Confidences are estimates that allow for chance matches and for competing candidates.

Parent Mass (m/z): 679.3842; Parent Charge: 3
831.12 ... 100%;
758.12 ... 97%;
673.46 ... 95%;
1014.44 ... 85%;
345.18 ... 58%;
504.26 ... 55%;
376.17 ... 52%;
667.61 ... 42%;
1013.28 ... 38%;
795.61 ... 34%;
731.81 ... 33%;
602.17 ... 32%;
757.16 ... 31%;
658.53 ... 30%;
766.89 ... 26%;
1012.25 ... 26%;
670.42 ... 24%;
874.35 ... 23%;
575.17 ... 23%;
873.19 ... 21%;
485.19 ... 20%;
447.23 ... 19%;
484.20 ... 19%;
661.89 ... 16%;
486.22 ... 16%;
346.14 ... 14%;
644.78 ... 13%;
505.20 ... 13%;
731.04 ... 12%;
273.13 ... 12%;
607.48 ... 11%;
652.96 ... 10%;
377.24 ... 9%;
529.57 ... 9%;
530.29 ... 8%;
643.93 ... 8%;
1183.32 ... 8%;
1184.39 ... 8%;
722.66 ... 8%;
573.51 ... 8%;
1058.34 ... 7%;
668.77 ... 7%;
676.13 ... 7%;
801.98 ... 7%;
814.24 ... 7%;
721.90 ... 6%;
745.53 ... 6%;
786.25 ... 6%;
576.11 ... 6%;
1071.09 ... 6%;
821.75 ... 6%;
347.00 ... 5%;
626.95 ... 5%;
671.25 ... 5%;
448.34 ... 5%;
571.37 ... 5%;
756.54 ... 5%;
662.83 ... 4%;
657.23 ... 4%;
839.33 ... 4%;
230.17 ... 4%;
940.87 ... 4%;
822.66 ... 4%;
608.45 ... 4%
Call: [+229.1629]-GNVSTISGLSSQTAGAK[+229.1629]
ID confidence: 90%
Mods: a TMT 6/10/11-plex tag on the N-terminus and a TMT 6/10/11-plex tag on K17
Elemental formula: C80[13C]8H152N22[15N]2O30
Monoisotopic mass: 2035.1315 Da
Precursor error: -0.4 ppm
Cleavages seen: 6 of 16
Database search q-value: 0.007
Protein: Neurobeachin (Nbea, Q9EPN1)
Fragment ions: 376.17 (y1) | 377.24 (y1 isotope) | 447.23 (y2) | 448.34 (y2 isotope) | 504.26 (y3) | 505.20 (y3 isotope) | 529.57 (b9++) | 573.51 (b10++) | 575.17 (y4 or y10++) | 670.42 (b5-H2O) | 673.46 (p-H2O+++) | 731.81 (b13++) | 758.12 (b14-H2O++) | 766.89 (b14++) | 795.61 (b15++) | 831.12 (b16++) | 874.35 (y7-NH3) | 1058.34 (b9)

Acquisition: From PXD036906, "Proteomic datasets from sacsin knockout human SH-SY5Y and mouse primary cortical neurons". The sample analysed here came from Mus musculus. Proteolysis: trypsin. Precursor fragmentation: CID. Fragments were measured at unit resolution, so match them within 0.5 m/z.